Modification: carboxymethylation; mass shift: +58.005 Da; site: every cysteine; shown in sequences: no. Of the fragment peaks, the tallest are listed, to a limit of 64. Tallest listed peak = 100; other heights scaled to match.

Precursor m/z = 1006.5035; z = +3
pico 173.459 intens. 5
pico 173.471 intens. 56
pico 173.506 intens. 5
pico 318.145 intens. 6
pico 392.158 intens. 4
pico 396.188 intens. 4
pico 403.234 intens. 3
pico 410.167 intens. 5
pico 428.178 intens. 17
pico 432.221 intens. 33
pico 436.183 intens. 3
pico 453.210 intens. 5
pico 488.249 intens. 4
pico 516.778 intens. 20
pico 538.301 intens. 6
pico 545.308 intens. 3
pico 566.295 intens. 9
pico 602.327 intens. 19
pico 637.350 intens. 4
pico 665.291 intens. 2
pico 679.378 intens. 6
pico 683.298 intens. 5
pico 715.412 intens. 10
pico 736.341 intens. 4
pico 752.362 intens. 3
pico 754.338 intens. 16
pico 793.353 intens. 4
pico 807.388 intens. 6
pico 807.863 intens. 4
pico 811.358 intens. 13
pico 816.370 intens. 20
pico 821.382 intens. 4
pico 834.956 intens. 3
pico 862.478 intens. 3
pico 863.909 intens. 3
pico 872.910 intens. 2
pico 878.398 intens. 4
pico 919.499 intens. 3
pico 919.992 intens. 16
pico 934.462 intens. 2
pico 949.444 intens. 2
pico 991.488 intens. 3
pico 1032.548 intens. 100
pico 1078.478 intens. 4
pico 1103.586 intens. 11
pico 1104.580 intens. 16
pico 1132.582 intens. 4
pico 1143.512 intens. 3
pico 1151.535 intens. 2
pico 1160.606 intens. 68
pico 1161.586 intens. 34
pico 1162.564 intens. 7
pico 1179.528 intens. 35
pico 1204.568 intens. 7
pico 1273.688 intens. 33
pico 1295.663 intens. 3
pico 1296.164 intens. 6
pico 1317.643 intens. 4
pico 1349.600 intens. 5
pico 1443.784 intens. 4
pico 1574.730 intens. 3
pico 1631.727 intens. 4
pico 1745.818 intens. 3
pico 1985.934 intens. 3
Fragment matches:
- internal P[Oxidation]GF, 318.145
- internal P[Oxidation]GPQ, 396.188
- b5-H2O, 410.167
- b5, 428.178
- y4, 432.221
- internal P[Oxidation]GPQG, 453.210
- internal P[Oxidation]GFLG, 488.249
- y10²⁺, 516.778
- y5, 545.308
- internal P[Oxidation]GPQGI, 566.295
- y6, 602.327
- y13²⁺, 637.350
- b8-H2O, 665.291
- b8, 683.298
- y7, 715.412
- b9, 754.338
- b10-H2O, 793.353
- b10, 811.358
- y17²⁺, 834.956
- y8, 862.478
- y9, 919.499
- y19²⁺, 919.992
- y10, 1032.548
- b13, 1078.478
- y11, 1103.586
- y24²⁺, 1132.582
- a14, 1151.535
- y12, 1160.606
- b14, 1179.528
- y13, 1273.688
- y28²⁺, 1295.663
- y28²⁺ M+1, 1296.164
- b16, 1349.600
- y15, 1443.784
- b19, 1631.727
Rank 1: GPSGEPGTAGPP[Oxidation]GTP[Oxidation]GPQGILGAP[Oxidation]GFLGLP[Oxidation]GSR
Estimated probability: 70%
Not ruled out: anything else, 30%

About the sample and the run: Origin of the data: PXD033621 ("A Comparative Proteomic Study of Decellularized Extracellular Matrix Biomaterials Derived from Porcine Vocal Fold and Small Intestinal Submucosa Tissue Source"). In terms of species, the sample is from Sus scrofa. The sample: material: vocal fold; treatment: decellularized. The protease used was trypsin. Instrument used: Orbitrap Fusion.